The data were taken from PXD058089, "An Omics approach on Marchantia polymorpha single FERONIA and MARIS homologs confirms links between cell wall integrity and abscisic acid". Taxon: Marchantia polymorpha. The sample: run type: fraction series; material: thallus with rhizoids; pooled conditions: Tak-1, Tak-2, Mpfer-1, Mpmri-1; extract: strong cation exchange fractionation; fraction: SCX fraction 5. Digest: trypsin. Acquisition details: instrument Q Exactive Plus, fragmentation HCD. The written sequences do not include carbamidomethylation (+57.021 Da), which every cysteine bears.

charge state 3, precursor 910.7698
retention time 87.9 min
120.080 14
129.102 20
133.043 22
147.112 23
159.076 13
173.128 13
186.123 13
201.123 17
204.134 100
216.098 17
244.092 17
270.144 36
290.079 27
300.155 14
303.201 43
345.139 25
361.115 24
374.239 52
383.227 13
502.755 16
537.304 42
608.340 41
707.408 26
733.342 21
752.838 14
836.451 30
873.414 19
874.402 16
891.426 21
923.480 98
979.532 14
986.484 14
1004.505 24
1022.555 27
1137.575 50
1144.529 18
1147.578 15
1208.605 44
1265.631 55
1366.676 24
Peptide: ISSINAM[+15.9949]SALCEATGADVSEVAYAVGK (prob. 0.99)
Modifications: oxidation on M7; Bond coverage: 18 of 26; Neutral mass: 2729.288 Da; Order not fixed by the main ion series: I1-S2, S3-M7, S8-A9, C11-A13
What each peak is:
147.11	y1
204.13	y2
303.20	y3
374.24	y4
537.30	y5
608.34	y6
707.41	y7
836.45	y8
923.48	y9
1022.56	y10
1137.58	y11
1208.61	y12
1265.63	y13
1366.68	y14
201.12	b2
733.34	b7
891.43	b9
1004.51	b10
129.10	y1-H2O
186.12	y2-H2O
270.14	b3-H2O
383.23	b4-H2O
873.41	b9-H2O
874.40	b9-NH3
986.48	b10-H2O
173.13	a2
159.08	internal-SA
244.09	internal-GAD
290.08	internal-CE
300.16	internal-EVA
345.14	internal-TGAD
361.12	internal-CEA
133.04	C(cam) immonium